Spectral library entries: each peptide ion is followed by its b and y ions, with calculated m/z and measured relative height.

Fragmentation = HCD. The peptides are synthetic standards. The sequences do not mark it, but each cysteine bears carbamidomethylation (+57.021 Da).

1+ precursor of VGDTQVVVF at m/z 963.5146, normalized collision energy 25
265.155;2 y2+
272.124;2 b3+
364.223;1 y3+
373.172;5 b4+
463.292;1 y4+
501.230;43 b5+
591.350;2 y5+
600.299;95 b6+
692.398;1 y6+
699.367;100 b7+
798.436;44 b8+

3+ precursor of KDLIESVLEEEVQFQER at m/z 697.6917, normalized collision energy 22
175.119;15 y1+
304.162;14 y2+
354.177;19 y5++
403.711;14 y6++
432.220;28 y3+
449.766;10 b8++
514.287;17 b9++
578.808;23 b10++
579.289;65 y4+
599.340;11 b5+
643.330;52 b11++
692.864;24 b12++
707.347;100 y5+
756.893;15 b13++
785.440;36 b7+
806.416;40 y6+
898.524;30 b8+
935.458;22 y7+
1027.567;19 b9+
1156.610;14 b10+
1193.543;12 y9+

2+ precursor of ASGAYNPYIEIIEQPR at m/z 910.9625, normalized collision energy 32
175.119;4 y1+
216.098;10 b3+
272.172;9 y2+
287.135;12 b4+
400.230;10 y3+
450.198;4 b5+
529.273;8 y4+
564.241;5 b6+
629.346;8 y10++
642.357;13 y5+
755.441;15 y6+
884.484;31 y7+
997.568;20 y8+
1160.631;13 y9+
1257.684;100 y10+
1371.727;25 y11+
1534.790;8 y12+

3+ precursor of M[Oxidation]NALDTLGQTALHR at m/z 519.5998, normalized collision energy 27
156.593;2 y2++
175.119;17 y1+
213.135;2 y3++
248.653;7 y4++
262.086;48 b2+
299.177;22 y5++
312.178;22 y2+
333.123;44 b3+
363.206;10 y6++
391.717;47 y7++
425.262;32 y3+
446.207;11 b4+
448.259;19 y8++
496.299;55 y4+
498.783;48 y9++
556.296;94 y10++
561.234;11 b5+
597.347;82 y5+
612.838;100 y11++
648.357;83 y12++
662.281;35 b6+
705.378;32 y13++
725.405;24 y6+
775.365;8 b7+
782.427;75 y7+
832.387;4 b8+
895.511;9 y8+
960.445;2 b9+
996.559;5 y9+
1111.585;6 y10+

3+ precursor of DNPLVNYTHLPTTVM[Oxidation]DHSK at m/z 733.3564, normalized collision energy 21
147.113;1 y1+
230.077;19 b2+
234.145;1 y2+
327.130;7 b3+
371.204;1 y3+
440.214;11 b4+
486.231;1 y4+
516.245;7 y9++
527.751;1 b9++
539.282;7 b5+
572.787;1 y10++
584.293;1 b10++
632.820;1 b11++
633.266;1 y5+
641.316;3 y11++
653.325;1 b6+
683.344;1 b12++
691.840;4 y12++
732.334;1 y6+
733.867;100 b13++
773.372;6 y13++
816.389;1 b7+
830.393;34 y14++
833.382;1 y7+
879.928;27 y15++
934.430;1 y8+
936.470;8 y16++
982.962;1 b17++
984.996;38 y17++
1031.483;7 y9+
1054.495;1 b9+
1144.567;1 y10+
1167.579;1 b10+

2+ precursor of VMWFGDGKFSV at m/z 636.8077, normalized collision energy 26
118.086;10 y1+
205.118;15 y2+
231.116;33 b2+
417.195;39 b3+
521.753;44 y9++
537.303;14 y5+
564.264;16 b4+
587.273;8 y10++
652.330;18 y6+
709.352;94 y7+
856.420;95 y8+
1042.499;100 y9+
1068.497;12 b9+
1155.529;7 b10+
1173.540;12 y10+

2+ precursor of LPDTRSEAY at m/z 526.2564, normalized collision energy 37
182.081;44 y1+
211.144;4 b2+
253.118;11 y2+
313.151;1 y5++
326.171;1 b3+
400.201;1 b7++
469.193;1 y4+
469.714;45 y8++
583.320;1 b5+
625.294;5 y5+
670.352;1 b6+
726.342;100 y6+
799.394;8 b7+
841.369;90 y7+
870.432;4 b8+
938.421;63 y8+

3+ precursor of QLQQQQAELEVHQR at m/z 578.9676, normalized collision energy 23
175.119;3 y1+
220.622;3 y3++
242.150;20 b2+
270.156;6 y4++
303.178;8 y2+
334.677;8 y5++
370.208;13 b3+
391.219;18 y6++
440.236;18 y3+
455.741;15 y7++
491.259;40 y8++
498.267;7 b4+
539.305;17 y4+
555.289;57 y9++
619.318;74 y10++
626.326;4 b5+
668.347;20 y5+
683.347;100 y11++
716.863;3 b12++
747.376;88 y12++
754.384;3 b6+
780.892;1 b13++
781.432;14 y6+
803.918;9 y13++
825.421;2 b7+
910.474;9 y7+
954.464;5 b8+
981.511;7 y8+
1109.570;2 y9+